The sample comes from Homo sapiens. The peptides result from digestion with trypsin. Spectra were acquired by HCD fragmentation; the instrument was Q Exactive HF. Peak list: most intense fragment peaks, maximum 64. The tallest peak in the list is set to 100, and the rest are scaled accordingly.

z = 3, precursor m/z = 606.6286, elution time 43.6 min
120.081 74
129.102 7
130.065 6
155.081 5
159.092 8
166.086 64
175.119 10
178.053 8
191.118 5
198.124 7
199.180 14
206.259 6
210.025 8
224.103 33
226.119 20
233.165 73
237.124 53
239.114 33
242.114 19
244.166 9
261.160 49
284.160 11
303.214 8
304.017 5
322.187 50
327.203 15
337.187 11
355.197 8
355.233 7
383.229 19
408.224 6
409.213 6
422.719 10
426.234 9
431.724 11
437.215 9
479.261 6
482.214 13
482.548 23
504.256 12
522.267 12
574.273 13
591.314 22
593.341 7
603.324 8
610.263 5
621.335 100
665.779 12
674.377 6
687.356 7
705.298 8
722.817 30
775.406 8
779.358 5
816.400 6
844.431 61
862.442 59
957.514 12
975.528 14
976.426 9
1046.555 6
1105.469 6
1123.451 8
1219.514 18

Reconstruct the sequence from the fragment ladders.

Precursor at m/z 606.6286 and 3+, hence neutral mass 1816.864 Da.

y series, read from the C-terminus, starting from water plus a proton (19.018):
y1 175.119: +156.101 = R
y2 322.187: +147.068 = F
y3 437.215: +115.028 = D
y4 574.273: +137.058 = H
y5 687.356: +113.083 = L/I
y6 816.400: +129.044 = E
y7 976.426: +160.026 = C(+57.02)
y8 1105.469: +129.043 = E
y9 1219.514: +114.045 = N
Interval from the last y ion to the full peptide (MH+): 598.36 = an unread stretch

Sequence with mass gaps: <598.36>NEC[Carbamidomethyl]ELHDFR. L = Leu or Ile.

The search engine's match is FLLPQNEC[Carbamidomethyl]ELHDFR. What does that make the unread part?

- FLLPQ: calculated 598.348, observed 598.36
Peptide mass: 1816.857 Da (calculated).

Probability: 99%
Fragment matches: 120.08 = imm F, 233.17 = a2, 322.19 = y2, 261.16 = b2, 722.82 = y11++, 1219.51 = y9, 482.21 = y11+++, 574.27 = y4, 665.78 = y10-NH3++, 175.12 = y1, 976.43 = y7, 437.22 = y3, 687.36 = y5, 816.40 = y6, 1105.47 = y8, 610.26 = y9++, 779.36 = y12++